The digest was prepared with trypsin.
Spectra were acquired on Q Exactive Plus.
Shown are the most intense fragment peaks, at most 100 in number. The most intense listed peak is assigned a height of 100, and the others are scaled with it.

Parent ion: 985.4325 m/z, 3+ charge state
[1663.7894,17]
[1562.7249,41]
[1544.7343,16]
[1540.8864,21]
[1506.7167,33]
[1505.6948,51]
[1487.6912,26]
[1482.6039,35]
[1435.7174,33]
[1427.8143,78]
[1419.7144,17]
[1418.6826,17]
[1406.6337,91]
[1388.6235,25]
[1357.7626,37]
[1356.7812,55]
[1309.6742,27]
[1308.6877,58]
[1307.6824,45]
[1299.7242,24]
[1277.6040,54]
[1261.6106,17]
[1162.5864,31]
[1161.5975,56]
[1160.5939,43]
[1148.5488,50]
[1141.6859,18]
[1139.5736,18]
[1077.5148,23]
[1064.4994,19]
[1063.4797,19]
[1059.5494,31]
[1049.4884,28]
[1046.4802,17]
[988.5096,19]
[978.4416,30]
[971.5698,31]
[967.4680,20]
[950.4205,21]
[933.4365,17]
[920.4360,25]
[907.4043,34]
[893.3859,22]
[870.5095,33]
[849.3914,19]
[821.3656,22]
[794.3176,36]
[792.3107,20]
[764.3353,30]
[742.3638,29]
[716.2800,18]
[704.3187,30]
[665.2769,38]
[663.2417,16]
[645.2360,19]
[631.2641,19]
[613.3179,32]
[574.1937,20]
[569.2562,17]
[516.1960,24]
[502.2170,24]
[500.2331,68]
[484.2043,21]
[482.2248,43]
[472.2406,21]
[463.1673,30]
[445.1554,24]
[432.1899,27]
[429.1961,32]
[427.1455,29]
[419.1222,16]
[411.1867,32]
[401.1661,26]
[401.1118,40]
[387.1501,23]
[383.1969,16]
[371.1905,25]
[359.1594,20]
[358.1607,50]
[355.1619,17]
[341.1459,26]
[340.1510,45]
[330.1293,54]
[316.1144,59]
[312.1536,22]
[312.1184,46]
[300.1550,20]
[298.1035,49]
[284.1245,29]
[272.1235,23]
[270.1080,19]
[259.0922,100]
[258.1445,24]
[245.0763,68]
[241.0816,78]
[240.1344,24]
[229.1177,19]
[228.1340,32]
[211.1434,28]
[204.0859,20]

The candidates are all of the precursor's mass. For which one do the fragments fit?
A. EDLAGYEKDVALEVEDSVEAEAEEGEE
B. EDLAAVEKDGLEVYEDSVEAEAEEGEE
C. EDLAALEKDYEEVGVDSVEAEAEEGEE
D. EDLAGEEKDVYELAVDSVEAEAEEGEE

C, EDLAALEKDYEEVGVDSVEAEAEEGEE.

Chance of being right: 99%
Ions assigned:
ion	m/z
b_2	245.0763
y_2-H2O	259.0922
internal-GVD	272.1235
internal-DLA	300.1550
internal-EAE-H2O	312.1184
y_3-H2O	316.1144
internal-EAE	330.1293
b_3-H2O	340.1510
b_3	358.1607
internal-DLAA	371.1905
internal-AEEG	387.1501
internal-EAEA	401.1661
b_4-H2O	411.1867
b_4	429.1961
y_4-H2O	445.1554
y_4	463.1673
a_5	472.2406
b_5-H2O	482.2248
b_5	500.2331
y_5-H2O	574.1937
b_6	613.3179
y_6-H2O	645.2360
y_6	663.2417
b_7	742.3638
b_9-H2O	967.4680
b_19^2	1046.4802
b_10	1148.5488
b_11	1277.6040
b_12-H2O	1388.6235
b_12	1406.6337
b_13-H2O	1487.6912
b_13	1505.6948
b_14-H2O	1544.7343
b_14	1562.7249